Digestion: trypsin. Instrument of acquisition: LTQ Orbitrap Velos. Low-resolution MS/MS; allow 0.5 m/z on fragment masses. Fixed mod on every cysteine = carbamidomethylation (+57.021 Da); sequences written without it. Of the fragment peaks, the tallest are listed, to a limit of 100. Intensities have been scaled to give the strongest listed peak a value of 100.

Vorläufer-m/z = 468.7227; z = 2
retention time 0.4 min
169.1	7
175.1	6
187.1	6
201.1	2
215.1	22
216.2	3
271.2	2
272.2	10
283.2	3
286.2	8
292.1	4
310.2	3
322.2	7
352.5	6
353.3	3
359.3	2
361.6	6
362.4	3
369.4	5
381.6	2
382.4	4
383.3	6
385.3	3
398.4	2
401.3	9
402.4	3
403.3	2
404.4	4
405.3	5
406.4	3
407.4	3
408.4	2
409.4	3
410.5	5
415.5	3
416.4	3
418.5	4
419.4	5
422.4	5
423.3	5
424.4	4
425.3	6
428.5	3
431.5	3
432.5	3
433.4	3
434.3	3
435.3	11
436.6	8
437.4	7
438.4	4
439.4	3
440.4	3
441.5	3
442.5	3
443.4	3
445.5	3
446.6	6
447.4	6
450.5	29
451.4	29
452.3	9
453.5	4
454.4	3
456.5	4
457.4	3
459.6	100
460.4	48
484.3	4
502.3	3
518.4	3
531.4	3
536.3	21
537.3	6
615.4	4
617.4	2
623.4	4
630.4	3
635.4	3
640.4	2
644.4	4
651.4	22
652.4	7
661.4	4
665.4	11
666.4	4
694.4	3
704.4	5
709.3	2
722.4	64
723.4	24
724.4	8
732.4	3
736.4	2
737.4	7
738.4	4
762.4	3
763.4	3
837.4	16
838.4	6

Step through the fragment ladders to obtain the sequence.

At charge 2+, a precursor m/z of 468.7227 gives a neutral mass of 935.431 Da.

From a start of water plus a proton (19.018), the y ions read from the C-terminal end:
y1 175.1: +156.1 = R
y2 322.2: +147.1 = possibly F, or M(+15.99)
y3 435.3: +113.1 = L/I
y4 536.3: +101.0 = T
y5 651.4: +115.1 = D
y6 722.4: +71.0 = A
y7 837.4: +115.0 = D
Last y -> MH+ (whole peptide): 99.0 = V

From a start of one proton (1.007), the b ions read from the N-terminal end:
b2 215.1: +214.1 = possibly D + V, or L/I + T
b3 286.2: +71.1 = A
b4 401.3: +115.1 = D
b5 502.3: +101.0 = T
b6 615.4: +113.1 = L/I
b7 762.4: +147.0 = possibly F, or M(+15.99)
Last b ion to MH+ minus water: 156.0 = R

Result: VDADTL{147.0}R, incomplete where a mass is shown. Leu and Ile weigh the same, so both are written L.

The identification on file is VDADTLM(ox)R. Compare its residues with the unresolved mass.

147.0 = M(ox) (calculated 147.035)
Its calculated mass is 935.438 Da, and the precursor gives 935.431.

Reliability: 0.99
Interpreted peaks:
parent-H2O(2+)	459.6
y6	722.4
y6 M+1	723.4
y5	651.4
b2	215.1
y4	536.3
y7	837.4
y3	435.3
b4	401.3
b3	286.2
y5 M+1	652.4
y2	322.2
y1	175.1
a2	187.1
y4 M+1	537.3
y7 M+1	838.4
y6-H2O	704.4
b5-H2O	484.3
b6	615.4
b4 M+1	402.4
b5	502.3
b7	762.4